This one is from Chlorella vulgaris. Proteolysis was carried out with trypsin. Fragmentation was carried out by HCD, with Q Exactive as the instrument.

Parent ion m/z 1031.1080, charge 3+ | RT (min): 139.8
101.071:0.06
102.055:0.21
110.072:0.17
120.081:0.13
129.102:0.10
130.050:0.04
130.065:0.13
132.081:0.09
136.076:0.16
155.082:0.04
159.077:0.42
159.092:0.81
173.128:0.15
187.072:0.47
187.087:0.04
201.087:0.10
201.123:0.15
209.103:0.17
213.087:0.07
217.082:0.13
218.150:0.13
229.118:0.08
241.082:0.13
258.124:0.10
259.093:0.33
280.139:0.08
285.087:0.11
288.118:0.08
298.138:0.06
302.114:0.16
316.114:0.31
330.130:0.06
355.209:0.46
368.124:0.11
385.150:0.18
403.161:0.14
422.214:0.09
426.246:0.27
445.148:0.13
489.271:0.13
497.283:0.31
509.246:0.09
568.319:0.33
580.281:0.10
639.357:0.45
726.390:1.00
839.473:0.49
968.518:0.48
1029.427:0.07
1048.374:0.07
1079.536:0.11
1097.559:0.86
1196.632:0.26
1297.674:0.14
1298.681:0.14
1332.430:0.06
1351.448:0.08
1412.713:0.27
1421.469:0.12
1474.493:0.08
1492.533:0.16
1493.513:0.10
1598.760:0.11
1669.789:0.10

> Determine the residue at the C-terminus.
Lysine (K)

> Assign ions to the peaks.
218.150 -> y2+ +AK | 355.209 -> y3+ +H | 426.246 -> y4+ +A | 497.283 -> y5+ +A | 568.319 -> y6+ +A | 639.357 -> y7+ +A | 726.390 -> y8+ +S | 839.473 -> y9+ +L | 968.518 -> y10+ +E | 1097.559 -> y11+ +E | 1196.632 -> y12+ +V | 1297.674 -> y13+ +T | 1412.713 -> y14+ +D | 201.087 -> b2+ +AE | 330.130 -> b3+ +E | 129.102 -> y1-H2O+ | 201.123 -> y2-NH3+ | 159.077 -> TG internal | 187.072 -> GE internal | 209.103 -> AH internal | 217.082 -> ES internal | 229.118 -> VE internal | 241.082 -> EE-H2O internal | 258.124 -> AW internal | 259.093 -> EE internal | 280.139 -> AAH internal | 288.118 -> TGE internal | 302.114 -> WD internal | 385.150 -> WDT-H2O internal | 403.161 -> WDT internal | 102.055 -> imm E | 110.072 -> imm H | 159.092 -> imm W | 1298.681 -> y13+ 13C

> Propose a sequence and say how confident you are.
AEESC[Carbamidomethyl]AGGATGEC[Carbamidomethyl]AAAWDTVEELSAAAAHAK, 0.90

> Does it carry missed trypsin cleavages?
No site was missed.